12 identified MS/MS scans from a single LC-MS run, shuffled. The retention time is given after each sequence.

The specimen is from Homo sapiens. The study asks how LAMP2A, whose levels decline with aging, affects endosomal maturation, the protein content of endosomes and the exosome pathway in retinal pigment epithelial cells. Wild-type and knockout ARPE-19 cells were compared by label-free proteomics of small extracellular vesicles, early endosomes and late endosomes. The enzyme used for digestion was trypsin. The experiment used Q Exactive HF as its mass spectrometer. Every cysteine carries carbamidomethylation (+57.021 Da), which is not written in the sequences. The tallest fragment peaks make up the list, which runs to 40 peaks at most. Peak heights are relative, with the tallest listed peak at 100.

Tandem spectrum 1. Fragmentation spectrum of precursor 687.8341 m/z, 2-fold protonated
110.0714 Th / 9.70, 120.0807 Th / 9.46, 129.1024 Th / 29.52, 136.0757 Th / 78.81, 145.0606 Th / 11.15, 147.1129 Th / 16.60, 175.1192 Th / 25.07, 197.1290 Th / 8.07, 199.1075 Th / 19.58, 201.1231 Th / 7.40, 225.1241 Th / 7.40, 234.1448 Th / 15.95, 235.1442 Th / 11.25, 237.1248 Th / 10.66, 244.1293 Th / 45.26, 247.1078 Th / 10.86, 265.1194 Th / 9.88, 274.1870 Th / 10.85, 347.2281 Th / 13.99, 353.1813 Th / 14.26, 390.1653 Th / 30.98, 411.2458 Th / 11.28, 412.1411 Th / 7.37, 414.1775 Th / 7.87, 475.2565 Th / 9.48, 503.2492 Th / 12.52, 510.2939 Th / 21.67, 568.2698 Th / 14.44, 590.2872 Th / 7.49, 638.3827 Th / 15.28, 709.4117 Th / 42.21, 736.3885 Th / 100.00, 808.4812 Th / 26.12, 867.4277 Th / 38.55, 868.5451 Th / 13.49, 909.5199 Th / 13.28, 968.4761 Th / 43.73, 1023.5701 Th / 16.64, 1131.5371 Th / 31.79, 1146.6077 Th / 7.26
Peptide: SGVYTMPEYLSK, probability 0.99
Peak identities:
| m/z | ion |
|---|---|
| 129.1024 | y1-H2O+ |
| 136.0757 | Imm-Y |
| 145.0606 | b2+ |
| 147.1129 | y1+ |
| 201.1231 | int LS |
| 234.1448 | y2+ |
| 237.1248 | int YT-CO |
| 244.1293 | b3+ |
| 247.1078 | int YT-H2O |
| 265.1194 | int YT |
| 347.2281 | y3+ |
| 390.1653 | int PEY |
| 503.2492 | int PEYL |
| 510.2939 | y4+ |
| 736.3885 | y6+ |
| 867.4277 | y7+ |
| 968.4761 | y8+ |
| 1131.5371 | y9+ |
Eluted at 58.1 min

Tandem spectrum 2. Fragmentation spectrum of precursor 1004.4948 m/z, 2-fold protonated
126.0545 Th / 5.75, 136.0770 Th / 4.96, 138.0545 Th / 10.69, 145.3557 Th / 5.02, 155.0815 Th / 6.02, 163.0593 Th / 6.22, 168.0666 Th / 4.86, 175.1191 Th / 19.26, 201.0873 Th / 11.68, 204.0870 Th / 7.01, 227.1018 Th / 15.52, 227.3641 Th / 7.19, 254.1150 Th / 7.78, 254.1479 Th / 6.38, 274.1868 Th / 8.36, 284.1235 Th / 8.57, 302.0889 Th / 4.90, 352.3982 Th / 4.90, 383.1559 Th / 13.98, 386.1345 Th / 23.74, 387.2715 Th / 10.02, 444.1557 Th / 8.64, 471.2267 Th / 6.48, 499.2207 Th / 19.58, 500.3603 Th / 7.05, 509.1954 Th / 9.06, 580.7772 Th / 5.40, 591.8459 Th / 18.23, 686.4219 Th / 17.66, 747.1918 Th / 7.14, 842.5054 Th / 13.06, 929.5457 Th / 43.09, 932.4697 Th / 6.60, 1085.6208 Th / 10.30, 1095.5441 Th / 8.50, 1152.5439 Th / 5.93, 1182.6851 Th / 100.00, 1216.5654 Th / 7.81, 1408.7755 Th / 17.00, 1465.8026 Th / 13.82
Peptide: [Gln->pyro-Glu]-QAAECGPEPGVSGVGELIVR, probability 0.99
Peak identities:
| m/z | ion |
|---|---|
| 155.0815 | a2+ |
| 175.1191 | y1+ |
| 201.0873 | int AE |
| 227.1018 | int PE |
| 254.1150 | b3+ |
| 254.1479 | int PGV |
| 274.1868 | y2+ |
| 284.1235 | int GPE |
| 383.1559 | b4+ |
| 387.2715 | y3+ |
| 444.1557 | int ECGP |
| 500.3603 | y4+ |
| 591.8459 | y12++ |
| 686.4219 | y6+ |
| 842.5054 | y8+ |
| 929.5457 | y9+ |
| 1085.6208 | y11+ |
| 1182.6851 | y12+ |
| 1408.7755 | y14+ |
| 1465.8026 | y15+ |
Eluted at 63.0 min

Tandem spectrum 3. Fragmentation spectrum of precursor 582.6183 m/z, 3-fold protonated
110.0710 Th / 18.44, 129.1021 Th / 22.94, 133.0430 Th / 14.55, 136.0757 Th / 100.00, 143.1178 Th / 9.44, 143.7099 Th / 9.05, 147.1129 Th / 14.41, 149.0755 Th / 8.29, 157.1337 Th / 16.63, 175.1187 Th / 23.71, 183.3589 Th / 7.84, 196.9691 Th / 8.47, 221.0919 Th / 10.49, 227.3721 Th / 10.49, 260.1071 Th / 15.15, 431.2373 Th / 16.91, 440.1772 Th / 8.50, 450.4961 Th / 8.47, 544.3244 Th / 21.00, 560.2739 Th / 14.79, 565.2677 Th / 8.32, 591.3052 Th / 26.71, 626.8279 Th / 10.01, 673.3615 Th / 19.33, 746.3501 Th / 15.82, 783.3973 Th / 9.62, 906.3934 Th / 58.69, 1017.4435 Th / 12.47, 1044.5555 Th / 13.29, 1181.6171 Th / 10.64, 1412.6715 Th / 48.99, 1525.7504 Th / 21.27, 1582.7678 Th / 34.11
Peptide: YGICAHENKELANAR, probability 0.99
Peak identities:
| m/z | ion |
|---|---|
| 110.0710 | Imm-H |
| 133.0430 | Imm-C(cam) |
| 136.0757 | Imm-Y |
| 175.1187 | y1+ |
| 221.0919 | b2+ |
| 431.2373 | y4+ |
| 544.3244 | y5+ |
| 591.3052 | y10++ |
| 626.8279 | y11++ |
| 673.3615 | y6+ |
| 1044.5555 | y9+ |
| 1181.6171 | y10+ |
| 1412.6715 | y12+ |
| 1525.7504 | y13+ |
| 1582.7678 | y14+ |
Eluted at 25.6 min

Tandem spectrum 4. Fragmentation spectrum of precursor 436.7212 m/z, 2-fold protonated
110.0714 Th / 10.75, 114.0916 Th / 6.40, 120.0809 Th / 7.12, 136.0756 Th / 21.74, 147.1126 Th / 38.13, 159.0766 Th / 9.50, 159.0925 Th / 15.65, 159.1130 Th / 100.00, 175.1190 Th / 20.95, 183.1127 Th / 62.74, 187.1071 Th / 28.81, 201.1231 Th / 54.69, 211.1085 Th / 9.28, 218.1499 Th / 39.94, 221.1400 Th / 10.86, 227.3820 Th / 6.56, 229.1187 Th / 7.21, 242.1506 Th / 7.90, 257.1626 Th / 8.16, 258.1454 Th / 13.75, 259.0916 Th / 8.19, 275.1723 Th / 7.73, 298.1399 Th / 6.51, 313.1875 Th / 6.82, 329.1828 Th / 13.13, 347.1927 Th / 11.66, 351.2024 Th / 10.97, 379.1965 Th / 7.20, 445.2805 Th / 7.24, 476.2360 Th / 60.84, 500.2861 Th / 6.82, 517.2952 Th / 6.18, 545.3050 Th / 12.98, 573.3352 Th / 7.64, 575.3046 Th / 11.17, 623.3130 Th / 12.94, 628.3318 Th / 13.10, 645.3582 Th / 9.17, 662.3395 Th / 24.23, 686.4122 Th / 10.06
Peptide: [Gln->pyro-Glu]-QVSVEEAK, probability 0.99
Peak identities:
| m/z | ion |
|---|---|
| 147.1126 | y1+ |
| 159.1130 | int VS-CO |
| 183.1127 | a2+ |
| 187.1071 | int VS |
| 201.1231 | y2-NH3+ |
| 211.1085 | b2+ |
| 218.1499 | y2+ |
| 229.1187 | int VE |
| 259.0916 | int EE |
| 298.1399 | b3+ |
| 329.1828 | y3-H2O+ |
| 347.1927 | y3+ |
| 379.1965 | b4-H2O+ |
| 476.2360 | y4+ |
| 575.3046 | y5+ |
| 662.3395 | y6+ |
Eluted at 24.5 min

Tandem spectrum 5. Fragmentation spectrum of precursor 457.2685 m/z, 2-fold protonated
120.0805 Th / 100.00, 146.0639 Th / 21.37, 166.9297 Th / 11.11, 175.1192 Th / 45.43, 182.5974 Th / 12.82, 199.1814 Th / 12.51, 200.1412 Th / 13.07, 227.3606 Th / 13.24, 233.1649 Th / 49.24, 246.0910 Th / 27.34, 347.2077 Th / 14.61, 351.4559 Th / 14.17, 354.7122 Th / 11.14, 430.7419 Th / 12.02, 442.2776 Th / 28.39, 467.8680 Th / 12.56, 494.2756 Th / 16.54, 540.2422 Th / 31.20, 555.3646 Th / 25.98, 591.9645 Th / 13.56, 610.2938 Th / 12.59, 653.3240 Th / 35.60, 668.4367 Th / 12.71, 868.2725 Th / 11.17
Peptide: MNILAPVR, probability 0.99
Peak identities:
| m/z | ion |
|---|---|
| 175.1192 | y1+ |
| 246.0910 | b2+ |
| 442.2776 | y4+ |
| 555.3646 | y5+ |
Eluted at 44.0 min

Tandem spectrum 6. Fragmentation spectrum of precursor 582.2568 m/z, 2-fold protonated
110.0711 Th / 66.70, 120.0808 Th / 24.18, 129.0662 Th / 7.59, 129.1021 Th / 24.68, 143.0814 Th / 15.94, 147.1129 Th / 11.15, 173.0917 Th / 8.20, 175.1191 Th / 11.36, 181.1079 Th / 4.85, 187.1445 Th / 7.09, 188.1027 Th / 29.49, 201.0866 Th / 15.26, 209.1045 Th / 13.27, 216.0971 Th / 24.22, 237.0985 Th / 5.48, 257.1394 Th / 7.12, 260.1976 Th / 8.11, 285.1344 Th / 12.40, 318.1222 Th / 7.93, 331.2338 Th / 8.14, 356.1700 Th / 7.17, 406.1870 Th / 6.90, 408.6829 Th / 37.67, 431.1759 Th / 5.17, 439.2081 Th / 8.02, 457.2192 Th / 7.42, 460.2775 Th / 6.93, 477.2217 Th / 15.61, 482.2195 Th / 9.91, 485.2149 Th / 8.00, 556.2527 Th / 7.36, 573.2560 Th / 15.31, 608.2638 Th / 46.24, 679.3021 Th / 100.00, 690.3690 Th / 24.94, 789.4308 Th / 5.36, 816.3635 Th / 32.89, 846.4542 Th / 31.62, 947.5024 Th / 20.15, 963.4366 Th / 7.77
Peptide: EAFHAMAACR, probability 0.99
Peak identities:
| m/z | ion |
|---|---|
| 110.0711 | Imm-H |
| 120.0808 | Imm-F |
| 143.0814 | int AA |
| 173.0917 | a2+ |
| 175.1191 | y1+ |
| 181.1079 | int HA-CO |
| 201.0866 | b2+ |
| 209.1045 | int HA |
| 257.1394 | int FH-CO |
| 285.1344 | int FH |
| 318.1222 | y2-NH3+ |
| 356.1700 | int AFH |
| 406.1870 | y3+ |
| 408.6829 | y7++ |
| 457.2192 | a4+ |
| 477.2217 | y4+ |
| 482.2195 | y8++ |
| 485.2149 | b4+ |
| 556.2527 | b5+ |
| 573.2560 | parent-H2O++ |
| 608.2638 | y5+ |
| 679.3021 | y6+ |
| 816.3635 | y7+ |
| 963.4366 | y8+ |
Further peaks fit a co-eluting peptide: NTTGVTEEALK, charge 2, m/z 581.80; its peaks: y1+ 147.1129, b2+ 216.0971, y2+ 260.1976, y3+ 331.2338, y4+ 460.2775, y6+ 690.3690, y7+ 789.4308, y8+ 846.4542, y9+ 947.5024
Eluted at 25.2 min

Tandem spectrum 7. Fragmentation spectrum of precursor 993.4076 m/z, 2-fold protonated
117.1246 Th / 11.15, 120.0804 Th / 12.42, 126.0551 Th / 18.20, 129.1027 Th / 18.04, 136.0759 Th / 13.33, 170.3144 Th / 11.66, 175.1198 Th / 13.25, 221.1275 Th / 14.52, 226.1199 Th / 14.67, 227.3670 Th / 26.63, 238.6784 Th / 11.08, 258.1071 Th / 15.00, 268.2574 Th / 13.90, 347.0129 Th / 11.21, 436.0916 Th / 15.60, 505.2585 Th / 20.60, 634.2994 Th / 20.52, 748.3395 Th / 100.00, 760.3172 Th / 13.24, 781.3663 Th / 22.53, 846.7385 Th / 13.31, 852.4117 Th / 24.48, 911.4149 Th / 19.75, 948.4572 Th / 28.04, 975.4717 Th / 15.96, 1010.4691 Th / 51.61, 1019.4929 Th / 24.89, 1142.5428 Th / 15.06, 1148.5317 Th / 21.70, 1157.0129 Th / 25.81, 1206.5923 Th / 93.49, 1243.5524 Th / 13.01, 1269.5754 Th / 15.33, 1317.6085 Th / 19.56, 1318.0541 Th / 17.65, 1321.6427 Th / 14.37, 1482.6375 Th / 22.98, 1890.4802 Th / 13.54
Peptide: GEASCCDPVSAAFEGCLR, probability 0.99
Peak identities:
| m/z | ion |
|---|---|
| 120.0804 | Imm-F |
| 175.1198 | y1+ |
| 258.1071 | b3+ |
| 505.2585 | y4+ |
| 634.2994 | y5+ |
| 781.3663 | y6+ |
| 852.4117 | y7+ |
| 1010.4691 | y9+ |
| 1206.5923 | y11+ |
| 1321.6427 | y12+ |
Eluted at 63.2 min

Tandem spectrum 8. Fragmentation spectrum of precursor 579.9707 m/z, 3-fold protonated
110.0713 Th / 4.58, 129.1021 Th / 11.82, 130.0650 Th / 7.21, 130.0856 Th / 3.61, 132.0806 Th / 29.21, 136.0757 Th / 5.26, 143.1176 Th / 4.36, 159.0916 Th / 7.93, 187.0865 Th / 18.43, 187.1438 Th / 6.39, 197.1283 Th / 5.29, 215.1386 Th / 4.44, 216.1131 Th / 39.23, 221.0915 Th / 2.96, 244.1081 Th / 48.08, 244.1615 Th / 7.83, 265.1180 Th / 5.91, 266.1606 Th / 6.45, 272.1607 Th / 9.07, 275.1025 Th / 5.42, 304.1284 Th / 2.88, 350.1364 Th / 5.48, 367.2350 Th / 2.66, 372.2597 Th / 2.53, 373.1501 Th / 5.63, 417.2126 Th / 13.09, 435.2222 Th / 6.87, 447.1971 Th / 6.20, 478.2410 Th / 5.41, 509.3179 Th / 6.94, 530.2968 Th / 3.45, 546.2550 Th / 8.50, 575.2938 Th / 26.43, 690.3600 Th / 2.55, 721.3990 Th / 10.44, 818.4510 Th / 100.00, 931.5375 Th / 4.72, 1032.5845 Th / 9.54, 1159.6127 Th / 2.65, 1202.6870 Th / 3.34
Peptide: GWEYGITIPPDHKPK, probability 0.99
Peak identities:
| m/z | ion |
|---|---|
| 110.0713 | Imm-H |
| 129.1021 | y1-H2O+ |
| 130.0856 | y1-NH3+ |
| 136.0757 | Imm-Y |
| 159.0916 | Imm-W |
| 187.1438 | int IT-CO |
| 197.1283 | int IT-H2O |
| 215.1386 | int IT |
| 216.1131 | a2+ |
| 221.0915 | int YG |
| 244.1081 | b2+ |
| 266.1606 | int HK |
| 272.1607 | int GIT |
| 350.1364 | int EYG |
| 372.2597 | y3+ |
| 373.1501 | b3+ |
| 435.2222 | int YGIT |
| 447.1971 | int PPDH |
| 478.2410 | int PDHK |
| 509.3179 | y4+ |
| 575.2938 | int PPDHK |
| 721.3990 | y6+ |
| 818.4510 | y7+ |
| 931.5375 | y8+ |
| 1032.5845 | y9+ |
| 1202.6870 | y11+ |
Eluted at 77.9 min

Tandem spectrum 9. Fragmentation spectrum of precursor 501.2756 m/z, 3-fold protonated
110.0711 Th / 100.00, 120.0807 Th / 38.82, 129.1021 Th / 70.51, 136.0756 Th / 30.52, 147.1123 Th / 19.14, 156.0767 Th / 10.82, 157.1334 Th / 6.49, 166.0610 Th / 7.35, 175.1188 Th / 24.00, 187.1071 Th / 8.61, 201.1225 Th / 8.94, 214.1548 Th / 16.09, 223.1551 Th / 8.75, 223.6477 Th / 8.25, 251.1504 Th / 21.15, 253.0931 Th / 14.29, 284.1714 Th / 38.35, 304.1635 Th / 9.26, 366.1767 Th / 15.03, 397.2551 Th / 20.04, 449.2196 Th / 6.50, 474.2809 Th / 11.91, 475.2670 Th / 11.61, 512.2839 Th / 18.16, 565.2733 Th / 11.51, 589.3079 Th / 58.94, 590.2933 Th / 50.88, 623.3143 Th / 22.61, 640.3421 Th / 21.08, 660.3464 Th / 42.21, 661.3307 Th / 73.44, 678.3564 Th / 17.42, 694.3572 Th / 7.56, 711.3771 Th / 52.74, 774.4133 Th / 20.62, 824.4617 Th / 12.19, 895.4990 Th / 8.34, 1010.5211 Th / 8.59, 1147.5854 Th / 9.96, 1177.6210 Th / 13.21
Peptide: QLLHDALAQDLHK, probability 0.99
Peak identities:
| m/z | ion |
|---|---|
| 110.0711 | Imm-H |
| 129.1021 | y1-H2O+ |
| 147.1123 | y1+ |
| 214.1548 | a2+ |
| 223.1551 | int LH-CO |
| 251.1504 | int LH |
| 253.0931 | int HD |
| 284.1714 | y2+ |
| 304.1635 | b5++ |
| 366.1767 | int LHD |
| 397.2551 | y3+ |
| 474.2809 | b4-H2O+ |
| 475.2670 | b4-NH3+ |
| 512.2839 | y4+ |
| 589.3079 | b5-H2O+ |
| 590.2933 | b5-NH3+ |
| 623.3143 | y5-NH3+ |
| 640.3421 | y5+ |
| 660.3464 | b6-H2O+ |
| 661.3307 | b6-NH3+ |
| 678.3564 | b6+ |
| 694.3572 | y6-NH3+ |
| 711.3771 | y6+ |
| 774.4133 | b7-NH3+ |
| 824.4617 | y7+ |
| 895.4990 | y8+ |
| 1010.5211 | y9+ |
| 1147.5854 | y10+ |
Eluted at 78.0 min

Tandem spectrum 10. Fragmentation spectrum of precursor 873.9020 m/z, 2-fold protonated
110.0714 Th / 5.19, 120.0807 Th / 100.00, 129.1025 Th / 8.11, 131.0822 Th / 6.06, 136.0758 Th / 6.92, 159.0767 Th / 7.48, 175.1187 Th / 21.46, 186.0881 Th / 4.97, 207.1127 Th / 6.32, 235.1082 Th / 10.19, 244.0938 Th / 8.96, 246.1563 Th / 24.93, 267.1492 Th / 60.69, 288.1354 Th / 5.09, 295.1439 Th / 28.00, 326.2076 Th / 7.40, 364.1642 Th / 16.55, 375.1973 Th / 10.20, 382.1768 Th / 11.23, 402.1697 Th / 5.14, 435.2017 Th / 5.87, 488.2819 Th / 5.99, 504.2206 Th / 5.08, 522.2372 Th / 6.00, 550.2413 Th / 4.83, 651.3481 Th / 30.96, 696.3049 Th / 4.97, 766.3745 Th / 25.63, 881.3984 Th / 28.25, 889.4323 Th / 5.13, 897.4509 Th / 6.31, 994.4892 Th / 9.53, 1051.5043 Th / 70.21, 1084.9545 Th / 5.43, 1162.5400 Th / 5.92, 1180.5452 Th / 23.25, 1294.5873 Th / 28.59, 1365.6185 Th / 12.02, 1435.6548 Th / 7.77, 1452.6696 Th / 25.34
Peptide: FFSANEGLDDYLEAR, probability 0.99
Peak identities:
| m/z | ion |
|---|---|
| 120.0807 | Imm-F |
| 131.0822 | int SA-CO |
| 136.0758 | Imm-Y |
| 159.0767 | int SA |
| 175.1187 | y1+ |
| 186.0881 | int AN |
| 207.1127 | int FS-CO |
| 235.1082 | int FS |
| 244.0938 | int NE |
| 246.1563 | y2+ |
| 267.1492 | a2+ |
| 295.1439 | b2+ |
| 364.1642 | b3-H2O+ |
| 375.1973 | y3+ |
| 382.1768 | b3+ |
| 435.2017 | b4-H2O+ |
| 488.2819 | y4+ |
| 651.3481 | y5+ |
| 696.3049 | b6+ |
| 766.3745 | y6+ |
| 881.3984 | y7+ |
| 994.4892 | y8+ |
| 1051.5043 | y9+ |
| 1162.5400 | y10-H2O+ |
| 1180.5452 | y10+ |
| 1294.5873 | y11+ |
| 1365.6185 | y12+ |
| 1452.6696 | y13+ |
Eluted at 73.9 min

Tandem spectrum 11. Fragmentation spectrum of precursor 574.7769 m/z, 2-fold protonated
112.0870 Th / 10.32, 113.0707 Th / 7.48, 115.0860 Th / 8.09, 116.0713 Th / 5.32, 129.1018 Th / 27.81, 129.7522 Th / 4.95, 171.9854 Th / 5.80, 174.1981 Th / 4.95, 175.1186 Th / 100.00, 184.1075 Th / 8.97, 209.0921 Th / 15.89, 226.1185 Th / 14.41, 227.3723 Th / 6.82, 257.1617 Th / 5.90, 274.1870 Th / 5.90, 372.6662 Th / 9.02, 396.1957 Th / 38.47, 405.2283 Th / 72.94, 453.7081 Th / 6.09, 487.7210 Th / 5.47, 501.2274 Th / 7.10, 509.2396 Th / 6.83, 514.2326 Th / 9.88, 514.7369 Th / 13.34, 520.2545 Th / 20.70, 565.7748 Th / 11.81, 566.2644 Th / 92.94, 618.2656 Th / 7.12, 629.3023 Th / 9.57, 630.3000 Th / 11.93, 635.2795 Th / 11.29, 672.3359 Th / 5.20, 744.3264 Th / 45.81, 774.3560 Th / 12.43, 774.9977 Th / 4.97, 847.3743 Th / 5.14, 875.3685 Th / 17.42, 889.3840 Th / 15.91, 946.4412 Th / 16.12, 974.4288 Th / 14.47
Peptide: NKDRDDMVR, probability 0.99
Peak identities:
| m/z | ion |
|---|---|
| 112.0870 | Imm-R-NH3 |
| 175.1186 | y1+ |
| 226.1185 | b2-NH3+ |
| 257.1617 | y2-NH3+ |
| 274.1870 | y2+ |
| 372.6662 | b6++ |
| 396.1957 | y6++ |
| 405.2283 | y3+ |
| 453.7081 | y7++ |
| 487.7210 | b8++ |
| 509.2396 | y8-NH3++ |
| 520.2545 | y4+ |
| 565.7748 | parent-H2O++ |
| 566.2644 | parent-NH3++ |
| 629.3023 | b5+ |
| 635.2795 | y5+ |
| 744.3264 | b6+ |
| 774.3560 | y6-NH3+ |
| 847.3743 | a7+ |
| 875.3685 | b7+ |
| 889.3840 | y7-NH3+ |
| 946.4412 | a8+ |
| 974.4288 | b8+ |
Eluted at 17.3 min

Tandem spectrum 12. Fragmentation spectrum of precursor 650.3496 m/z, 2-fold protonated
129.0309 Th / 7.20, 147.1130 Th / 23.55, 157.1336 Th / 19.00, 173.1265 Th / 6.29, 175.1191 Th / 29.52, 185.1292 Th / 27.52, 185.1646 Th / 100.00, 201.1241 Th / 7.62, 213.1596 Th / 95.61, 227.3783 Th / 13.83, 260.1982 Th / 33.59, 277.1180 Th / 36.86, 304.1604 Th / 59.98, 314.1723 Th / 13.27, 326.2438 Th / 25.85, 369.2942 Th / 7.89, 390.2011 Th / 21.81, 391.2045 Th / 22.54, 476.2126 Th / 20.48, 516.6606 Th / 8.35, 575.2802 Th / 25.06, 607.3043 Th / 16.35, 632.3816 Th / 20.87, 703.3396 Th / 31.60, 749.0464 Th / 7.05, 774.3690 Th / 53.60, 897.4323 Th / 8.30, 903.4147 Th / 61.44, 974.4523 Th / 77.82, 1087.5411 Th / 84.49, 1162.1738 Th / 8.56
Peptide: LVLAEAQVGDER, probability 0.99
Peak identities:
| m/z | ion |
|---|---|
| 157.1336 | int LA-CO |
| 175.1191 | y1+ |
| 185.1292 | int LA |
| 185.1646 | a2+ |
| 213.1596 | b2+ |
| 304.1604 | y2+ |
| 314.1723 | int LAE |
| 326.2438 | b3+ |
| 476.2126 | y4+ |
| 575.2802 | y5+ |
| 703.3396 | y6+ |
| 774.3690 | y7+ |
| 903.4147 | y8+ |
| 974.4523 | y9+ |
| 1087.5411 | y10+ |
Eluted at 36.8 min